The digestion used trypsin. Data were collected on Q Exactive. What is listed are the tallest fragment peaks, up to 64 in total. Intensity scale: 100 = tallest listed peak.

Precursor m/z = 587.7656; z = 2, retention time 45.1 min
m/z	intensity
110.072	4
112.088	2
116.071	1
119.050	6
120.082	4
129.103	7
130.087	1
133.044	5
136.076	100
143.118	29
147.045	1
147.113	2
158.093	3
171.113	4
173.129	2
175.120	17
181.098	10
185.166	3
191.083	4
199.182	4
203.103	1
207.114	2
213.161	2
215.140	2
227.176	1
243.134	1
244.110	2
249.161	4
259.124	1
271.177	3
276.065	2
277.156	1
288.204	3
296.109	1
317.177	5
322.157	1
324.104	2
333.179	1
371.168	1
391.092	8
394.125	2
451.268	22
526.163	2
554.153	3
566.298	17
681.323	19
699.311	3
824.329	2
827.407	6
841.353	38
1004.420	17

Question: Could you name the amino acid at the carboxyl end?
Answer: R (arginine).

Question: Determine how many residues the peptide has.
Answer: Its length is 9 residues.

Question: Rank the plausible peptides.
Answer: GLYC[+57.0215]DDYLR
ID confidence: 0.99
Also possible: -

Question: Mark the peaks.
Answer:
ion	m/z
y1	175.120
y2	288.204
y3	451.268
y4	566.298
y5	681.323
y6	841.353
y7	1004.420
b2	171.113
y1-NH3	158.093
y2-NH3	271.177
y6-NH3	824.329
a2	143.118
LY-CO internal	249.161
C[+57.0215]D internal	276.065
LY internal	277.156
YC[+57.0215]-CO internal	296.109
YC[+57.0215] internal	324.104
C[+57.0215]DD internal	391.092
DDY internal	394.125
YC[+57.0215]DD internal	554.153
imm. R-NH3	112.088
imm. C(cam)	133.044
imm. Y	136.076

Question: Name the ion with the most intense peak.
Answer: m/z 136.076 = imm. Y; the immonium ion of tyrosine.

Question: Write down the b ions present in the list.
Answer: b2.